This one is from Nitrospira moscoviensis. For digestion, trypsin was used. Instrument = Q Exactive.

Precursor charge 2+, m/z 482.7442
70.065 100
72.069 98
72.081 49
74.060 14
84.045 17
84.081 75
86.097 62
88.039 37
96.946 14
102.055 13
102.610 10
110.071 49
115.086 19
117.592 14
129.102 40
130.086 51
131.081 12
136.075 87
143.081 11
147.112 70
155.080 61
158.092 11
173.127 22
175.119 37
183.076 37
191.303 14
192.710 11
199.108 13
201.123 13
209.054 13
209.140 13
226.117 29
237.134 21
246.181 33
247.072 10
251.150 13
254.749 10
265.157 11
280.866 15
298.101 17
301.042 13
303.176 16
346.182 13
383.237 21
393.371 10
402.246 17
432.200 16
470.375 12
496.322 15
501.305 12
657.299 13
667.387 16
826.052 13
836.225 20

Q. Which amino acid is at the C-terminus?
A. K, lysine.

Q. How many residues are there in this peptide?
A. 9 amino acid residues.

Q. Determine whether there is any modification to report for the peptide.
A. Yes. Modification entry: cyclisation to pyroglutamate on the N-terminus.

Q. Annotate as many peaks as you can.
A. 72.081 imm V; 84.045 a1; 84.081 imm K-NH3; 86.097 imm L/I; 88.039 imm D; 110.071 imm H; 129.102 y1-H2O; 130.086 y1-NH3; 147.112 y1; 155.080 a2; 183.076 b2; 246.181 y2; 298.101 b3; 383.237 y3; 496.322 y4; 667.387 y6

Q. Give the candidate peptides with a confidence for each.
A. (pyro)-QADGNLHVK
Assignment confidence: very strong